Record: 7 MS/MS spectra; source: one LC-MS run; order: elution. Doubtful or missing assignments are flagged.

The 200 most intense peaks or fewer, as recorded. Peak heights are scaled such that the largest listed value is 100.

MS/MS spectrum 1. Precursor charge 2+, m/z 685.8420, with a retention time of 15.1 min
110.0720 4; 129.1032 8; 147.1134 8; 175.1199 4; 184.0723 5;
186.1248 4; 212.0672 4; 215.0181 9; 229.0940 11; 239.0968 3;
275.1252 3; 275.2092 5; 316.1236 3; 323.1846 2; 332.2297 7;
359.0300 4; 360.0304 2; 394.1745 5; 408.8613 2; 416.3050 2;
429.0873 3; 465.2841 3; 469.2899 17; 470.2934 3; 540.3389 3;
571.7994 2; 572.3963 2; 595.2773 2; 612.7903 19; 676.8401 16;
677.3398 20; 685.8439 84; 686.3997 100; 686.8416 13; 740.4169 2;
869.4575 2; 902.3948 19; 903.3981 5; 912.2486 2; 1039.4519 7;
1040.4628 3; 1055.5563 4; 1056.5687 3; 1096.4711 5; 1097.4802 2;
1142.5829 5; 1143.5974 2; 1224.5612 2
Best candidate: NNSSVERDHGKK
Probability correct: 99%
Precursor error: -0.3 ppm
Bond coverage: 8 of 11
From protein: CDKN2A-interacting protein (Cdkn2aip, Q8BI72)
Observed mass: 1369.669 Da
Fragment ions: H immonium at 110.0720 | y1-H2O at 129.1032 | y1 at 147.1134 | int. GK at 186.1248 | b2-NH3 at 212.0672 | b2 at 229.0940 | y2 at 275.2092 | b3 at 316.1236 | int. HGK at 323.1846 | y3 at 332.2297 | y4 at 469.2899 | y4+i at 470.2934 | y10²⁺ at 571.7994 | b11²⁺ at 612.7903 | parent-H2O²⁺ at 676.8401 | parent-NH3²⁺ at 677.3398 | parent²⁺ at 685.8439 | y6 at 740.4169 | y7 at 869.4575 | b8 at 902.3948 | b8+i at 903.3981 | b9 at 1039.4519 | b9+i at 1040.4628 | y9 at 1055.5563 | y9+i at 1056.5687 | b10 at 1096.4711 | b10+i at 1097.4802 | y10 at 1142.5829 | b11 at 1224.5612

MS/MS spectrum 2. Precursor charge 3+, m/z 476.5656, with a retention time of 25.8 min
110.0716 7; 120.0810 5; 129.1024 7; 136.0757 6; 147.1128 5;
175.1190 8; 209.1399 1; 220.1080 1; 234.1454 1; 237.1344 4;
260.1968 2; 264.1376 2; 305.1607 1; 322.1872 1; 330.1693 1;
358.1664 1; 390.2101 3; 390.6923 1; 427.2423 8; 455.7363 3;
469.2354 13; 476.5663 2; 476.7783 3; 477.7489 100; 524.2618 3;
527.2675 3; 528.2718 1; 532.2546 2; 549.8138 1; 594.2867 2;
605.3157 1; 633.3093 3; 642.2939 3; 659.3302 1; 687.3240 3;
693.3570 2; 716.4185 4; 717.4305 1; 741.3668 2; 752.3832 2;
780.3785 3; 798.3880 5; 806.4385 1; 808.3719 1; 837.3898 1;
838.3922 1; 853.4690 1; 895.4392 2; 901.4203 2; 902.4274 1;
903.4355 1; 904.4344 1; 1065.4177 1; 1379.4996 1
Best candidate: GRFYYVDHNTR
Probability correct: 99%
Precursor error: +0.5 ppm
Bond coverage: 6 of 10
From protein: NEDD4-like E3 ubiquitin-protein ligase WWP2 (Wwp2, Q9DBH0)
Observed mass: 1426.675 Da
Fragment ions: H immonium at 110.0716 | F immonium at 120.0810 | Y immonium at 136.0757 | y1 at 175.1190 | y4²⁺ at 264.1376 | y3 at 390.2101 | parent³⁺ at 476.5663 | b4 at 524.2618 | y4 at 527.2675 | y4+i at 528.2718 | y5 at 642.2939 | a5 at 659.3302 | b5 at 687.3240 | y6 at 741.3668 | b7 at 901.4203 | b7+i at 902.4274 | b7+2i at 903.4355 | y7 at 904.4344

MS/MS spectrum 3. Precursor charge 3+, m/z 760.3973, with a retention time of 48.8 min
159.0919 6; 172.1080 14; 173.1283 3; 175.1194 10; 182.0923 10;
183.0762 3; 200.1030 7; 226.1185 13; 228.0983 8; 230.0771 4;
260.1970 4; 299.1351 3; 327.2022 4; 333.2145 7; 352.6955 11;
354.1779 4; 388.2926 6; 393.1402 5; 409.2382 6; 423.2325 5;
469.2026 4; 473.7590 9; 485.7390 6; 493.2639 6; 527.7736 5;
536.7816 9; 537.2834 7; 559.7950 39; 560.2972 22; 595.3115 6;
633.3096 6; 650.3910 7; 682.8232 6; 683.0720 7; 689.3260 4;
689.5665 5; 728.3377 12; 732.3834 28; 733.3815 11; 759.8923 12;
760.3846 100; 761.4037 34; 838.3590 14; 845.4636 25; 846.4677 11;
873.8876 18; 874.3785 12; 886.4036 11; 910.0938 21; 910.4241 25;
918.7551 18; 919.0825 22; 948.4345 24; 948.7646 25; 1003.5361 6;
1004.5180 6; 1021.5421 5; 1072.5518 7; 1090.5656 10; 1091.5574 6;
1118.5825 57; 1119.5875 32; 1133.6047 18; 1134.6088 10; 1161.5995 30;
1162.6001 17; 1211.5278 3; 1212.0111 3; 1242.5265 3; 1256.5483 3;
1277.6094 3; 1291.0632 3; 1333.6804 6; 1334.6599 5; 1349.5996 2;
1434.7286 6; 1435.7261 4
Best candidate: AGFRSNVLTGSAPQQDFDKLK
Probability correct: 99%
Precursor error: -0.2 ppm
Bond coverage: 11 of 20
Observed mass: 2278.170 Da
Fragment ions: int. PQ at 226.1185 | y2 at 260.1970 | int. NVL at 327.2022 | int. PQQ at 354.1779 | y3 at 388.2926 | b8²⁺ at 423.2325 | int. PQQD at 469.2026 | b9²⁺ at 473.7590 | b10-H2O²⁺ at 493.2639 | b11-H2O²⁺ at 536.7816 | b11-H2O²⁺+i at 537.2834 | y9²⁺ at 559.7950 | y9²⁺+i at 560.2972 | y10²⁺ at 595.3115 | b6 at 633.3096 | y5 at 650.3910 | b7 at 732.3834 | b7+i at 733.3815 | b8 at 845.4636 | b8+i at 846.4677 | b10 at 1003.5361 | y8-NH3 at 1004.5180 | y8 at 1021.5421 | b11-H2O at 1072.5518 | b11 at 1090.5656 | y9 at 1118.5825 | y9+i at 1119.5875 | a12 at 1133.6047 | a12+i at 1134.6088 | b12 at 1161.5995 | b12+i at 1162.6001 | y12 at 1333.6804 | y13 at 1434.7286 | y13+i at 1435.7261

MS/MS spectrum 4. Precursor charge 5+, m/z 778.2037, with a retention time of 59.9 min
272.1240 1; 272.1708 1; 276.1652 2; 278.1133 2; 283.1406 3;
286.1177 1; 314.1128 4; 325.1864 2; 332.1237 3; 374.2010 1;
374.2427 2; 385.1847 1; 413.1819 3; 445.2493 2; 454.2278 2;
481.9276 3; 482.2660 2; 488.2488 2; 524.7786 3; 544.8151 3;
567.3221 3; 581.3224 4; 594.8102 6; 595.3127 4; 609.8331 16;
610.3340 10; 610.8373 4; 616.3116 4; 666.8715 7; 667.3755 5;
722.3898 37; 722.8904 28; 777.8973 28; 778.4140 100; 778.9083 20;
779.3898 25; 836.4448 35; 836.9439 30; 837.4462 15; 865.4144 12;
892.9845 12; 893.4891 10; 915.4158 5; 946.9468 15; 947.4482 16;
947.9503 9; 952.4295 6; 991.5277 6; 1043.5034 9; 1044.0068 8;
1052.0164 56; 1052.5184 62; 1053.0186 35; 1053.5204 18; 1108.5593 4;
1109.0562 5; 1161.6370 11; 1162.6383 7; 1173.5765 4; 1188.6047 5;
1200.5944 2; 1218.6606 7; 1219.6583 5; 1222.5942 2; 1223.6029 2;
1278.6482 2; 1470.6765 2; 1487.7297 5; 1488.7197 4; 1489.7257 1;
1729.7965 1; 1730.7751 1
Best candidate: AEAAHRILEGLGPQVELPLYNQPSDTRQYHENIK
Probability correct: 90%
Precursor error: +1.5 ppm
Bond coverage: 13 of 33
From protein: Nuclear receptor corepressor 2 (Ncor2, Q9WU42)
Observed mass: 3885.982 Da
Fragment ions: b3 at 272.1240 | int. YN at 278.1133 | int. GPQ at 283.1406 | int. PQV at 325.1864 | y3 at 374.2427 | int. PQVE at 454.2278 | b14³⁺ at 481.9276 | b14³⁺+i at 482.2660 | int. PLYN at 488.2488 | b10²⁺ at 524.7786 | b11²⁺ at 581.3224 | y9²⁺ at 594.8102 | y9²⁺+i at 595.3127 | b12²⁺ at 609.8331 | b12²⁺+i at 610.3340 | b12²⁺+2i at 610.8373 | int. PLYNQ at 616.3116 | b14²⁺ at 722.3898 | b14²⁺+i at 722.8904 | b16²⁺ at 836.4448 | b16²⁺+i at 836.9439 | b16²⁺+2i at 837.4462 | y14²⁺ at 865.4144 | b17²⁺ at 892.9845 | b17²⁺+i at 893.4891 | y15²⁺ at 946.9468 | y15²⁺+i at 947.4482 | y15²⁺+2i at 947.9503 | b9 at 991.5277 | y17-NH3²⁺ at 1043.5034 | y17-NH3²⁺+i at 1044.0068 | y17²⁺ at 1052.0164 | y17²⁺+i at 1052.5184 | y17²⁺+2i at 1053.0186 | y17²⁺+3i at 1053.5204 | y18²⁺ at 1108.5593 | y18²⁺+i at 1109.0562 | b11 at 1161.6370 | b11+i at 1162.6383 | y9 at 1188.6047 | b12 at 1218.6606 | b12+i at 1219.6583 | y12 at 1487.7297

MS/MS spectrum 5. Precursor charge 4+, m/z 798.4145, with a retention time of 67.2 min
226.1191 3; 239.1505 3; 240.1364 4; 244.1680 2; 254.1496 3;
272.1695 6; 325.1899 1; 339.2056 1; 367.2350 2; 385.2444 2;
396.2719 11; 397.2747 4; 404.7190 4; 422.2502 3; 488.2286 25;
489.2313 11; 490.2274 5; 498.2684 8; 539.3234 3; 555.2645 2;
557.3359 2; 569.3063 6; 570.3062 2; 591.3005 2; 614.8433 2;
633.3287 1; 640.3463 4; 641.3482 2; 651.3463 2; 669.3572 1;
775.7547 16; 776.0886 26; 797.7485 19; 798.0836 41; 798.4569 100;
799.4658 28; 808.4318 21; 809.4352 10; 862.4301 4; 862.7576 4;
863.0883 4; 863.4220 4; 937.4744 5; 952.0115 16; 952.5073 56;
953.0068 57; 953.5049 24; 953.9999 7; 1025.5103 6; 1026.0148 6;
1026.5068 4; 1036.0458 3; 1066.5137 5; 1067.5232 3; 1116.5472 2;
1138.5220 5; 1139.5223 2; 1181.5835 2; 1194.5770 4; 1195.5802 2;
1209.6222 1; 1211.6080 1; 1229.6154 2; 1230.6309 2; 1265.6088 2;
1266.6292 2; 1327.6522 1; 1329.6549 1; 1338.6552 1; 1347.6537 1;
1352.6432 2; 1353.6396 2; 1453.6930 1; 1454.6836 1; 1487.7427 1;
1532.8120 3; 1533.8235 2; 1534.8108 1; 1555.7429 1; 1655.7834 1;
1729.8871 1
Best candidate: AVTIATPATAAPAAVSAATTTSAQEEPAAAPEPR
Probability correct: 90%
Precursor error: +4.2 ppm
Bond coverage: 14 of 33
From protein: Serine/arginine repetitive matrix protein 1 (Srrm1, Q52KI8)
Observed mass: 3189.629 Da
Fragment ions: int. AAP at 240.1364 | a3 at 244.1680 | b3-H2O at 254.1496 | y2 at 272.1695 | int. PAAV at 339.2056 | b4-H2O at 367.2350 | b4 at 385.2444 | y8²⁺ at 404.7190 | y4 at 498.2684 | b6-H2O at 539.3234 | b6 at 557.3359 | y5 at 569.3063 | y5+i at 570.3062 | y6 at 640.3463 | y6+i at 641.3482 | y8 at 808.4318 | y8+i at 809.4352 | y9 at 937.4744 | y10 at 1066.5137 | y10+i at 1067.5232 | y11 at 1194.5770 | y11+i at 1195.5802 | y12 at 1265.6088 | y13 at 1352.6432 | y13+i at 1353.6396 | y14 at 1453.6930 | y16 at 1655.7834

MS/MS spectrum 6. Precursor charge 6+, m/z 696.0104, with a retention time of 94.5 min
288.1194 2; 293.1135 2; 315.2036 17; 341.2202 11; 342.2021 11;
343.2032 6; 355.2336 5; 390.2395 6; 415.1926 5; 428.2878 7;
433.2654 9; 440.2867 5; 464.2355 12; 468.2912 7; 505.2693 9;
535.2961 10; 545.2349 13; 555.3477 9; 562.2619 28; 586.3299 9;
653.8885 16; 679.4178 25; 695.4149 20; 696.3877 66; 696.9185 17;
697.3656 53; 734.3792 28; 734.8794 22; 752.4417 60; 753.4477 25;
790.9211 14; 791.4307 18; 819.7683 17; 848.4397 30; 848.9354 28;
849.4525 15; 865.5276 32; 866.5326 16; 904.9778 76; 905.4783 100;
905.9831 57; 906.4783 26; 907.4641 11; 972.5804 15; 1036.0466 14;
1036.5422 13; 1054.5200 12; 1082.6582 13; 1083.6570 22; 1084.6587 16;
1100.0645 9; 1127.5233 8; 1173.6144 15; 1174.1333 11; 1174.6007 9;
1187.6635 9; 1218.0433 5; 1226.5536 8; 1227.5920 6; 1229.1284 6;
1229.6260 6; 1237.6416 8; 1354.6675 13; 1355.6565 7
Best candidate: DKGNFYEASDWFKEALQINQDHPDAWSLIGNLHLAK
Probability correct: 60%
Observed mass: 4170.019 Da
Fragment ions: b4 at 415.1926 | y8²⁺ at 433.2654 | y4 at 468.2912 | b5-NH3 at 545.2349 | b5 at 562.2619 | y7 at 752.4417 | y7+i at 753.4477 | y8 at 865.5276 | y8+i at 866.5326

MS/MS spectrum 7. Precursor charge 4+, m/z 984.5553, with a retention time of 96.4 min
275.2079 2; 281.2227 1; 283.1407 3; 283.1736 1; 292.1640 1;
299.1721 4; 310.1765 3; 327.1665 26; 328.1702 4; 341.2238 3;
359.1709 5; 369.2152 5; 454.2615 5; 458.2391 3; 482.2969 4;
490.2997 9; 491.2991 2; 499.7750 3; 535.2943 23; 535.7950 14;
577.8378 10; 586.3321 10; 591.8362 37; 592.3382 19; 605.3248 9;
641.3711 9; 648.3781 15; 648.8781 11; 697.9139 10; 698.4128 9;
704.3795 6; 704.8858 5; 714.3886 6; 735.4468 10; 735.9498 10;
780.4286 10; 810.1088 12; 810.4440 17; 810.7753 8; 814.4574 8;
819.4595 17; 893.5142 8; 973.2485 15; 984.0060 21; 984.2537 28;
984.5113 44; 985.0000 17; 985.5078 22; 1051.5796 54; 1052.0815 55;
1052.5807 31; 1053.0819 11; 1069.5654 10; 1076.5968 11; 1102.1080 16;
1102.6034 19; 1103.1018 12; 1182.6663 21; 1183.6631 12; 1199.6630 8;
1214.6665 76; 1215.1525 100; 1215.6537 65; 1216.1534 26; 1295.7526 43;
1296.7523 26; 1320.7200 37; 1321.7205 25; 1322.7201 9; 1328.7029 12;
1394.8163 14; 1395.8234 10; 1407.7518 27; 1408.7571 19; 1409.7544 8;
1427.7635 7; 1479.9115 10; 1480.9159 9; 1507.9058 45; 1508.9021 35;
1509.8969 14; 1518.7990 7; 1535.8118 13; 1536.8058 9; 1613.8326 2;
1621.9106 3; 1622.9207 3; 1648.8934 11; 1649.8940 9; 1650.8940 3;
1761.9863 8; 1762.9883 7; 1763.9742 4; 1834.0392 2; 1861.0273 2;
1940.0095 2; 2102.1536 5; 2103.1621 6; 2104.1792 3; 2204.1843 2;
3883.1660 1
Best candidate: VLPNFVSRLPSALLPQTPGSVLLQSPFSAVTLDQSKK
Probability correct: 90%
Precursor error: -0.3 ppm
Bond coverage: 15 of 36
From protein: Sal-like protein 4 (Sall4, Q8BX22)
Observed mass: 3934.192 Da
Fragment ions: y2 at 275.2079 | int. PQT at 327.1665 | int. PQT+i at 328.1702 | int. PNF at 359.1709 | int. LPSA at 369.2152 | int. PNFV at 458.2391 | int. PSALL at 482.2969 | y4 at 490.2997 | y4+i at 491.2991 | y5 at 605.3248 | b12²⁺ at 641.3711 | b13²⁺ at 697.9139 | b13²⁺+i at 698.4128 | y13²⁺ at 704.3795 | y13²⁺+i at 704.8858 | y23³⁺ at 810.1088 | y23³⁺+i at 810.4440 | y23³⁺+2i at 810.7753 | y7 at 819.4595 | y20²⁺ at 1051.5796 | y20²⁺+i at 1052.0815 | y20²⁺+2i at 1052.5807 | y20²⁺+3i at 1053.0819 | y10 at 1076.5968 | y21²⁺ at 1102.1080 | y21²⁺+i at 1102.6034 | y21²⁺+2i at 1103.1018 | y23²⁺ at 1214.6665 | y12 at 1320.7200 | y12+i at 1321.7205 | y12+2i at 1322.7201 | b13 at 1394.8163 | b13+i at 1395.8234 | y13 at 1407.7518 | y13+i at 1408.7571 | y13+2i at 1409.7544 | a14 at 1479.9115 | a14+i at 1480.9159 | b14 at 1507.9058 | b14+i at 1508.9021 | b14+2i at 1509.8969 | y14 at 1535.8118 | y14+i at 1536.8058 | y15 at 1648.8934 | y15+i at 1649.8940 | y15+2i at 1650.8940 | y16 at 1761.9863 | y16+i at 1762.9883 | y20 at 2102.1536 | y20+i at 2103.1621 | y20+2i at 2104.1792

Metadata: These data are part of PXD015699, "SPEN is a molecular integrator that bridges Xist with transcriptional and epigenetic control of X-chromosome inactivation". Biological source: Mus musculus. Sample details: material: nuclear extract; extract: GFP-trap immunoprecipitate. Protease for the digest: trypsin. Which instrument and fragmentation? Q Exactive HF-X and HCD.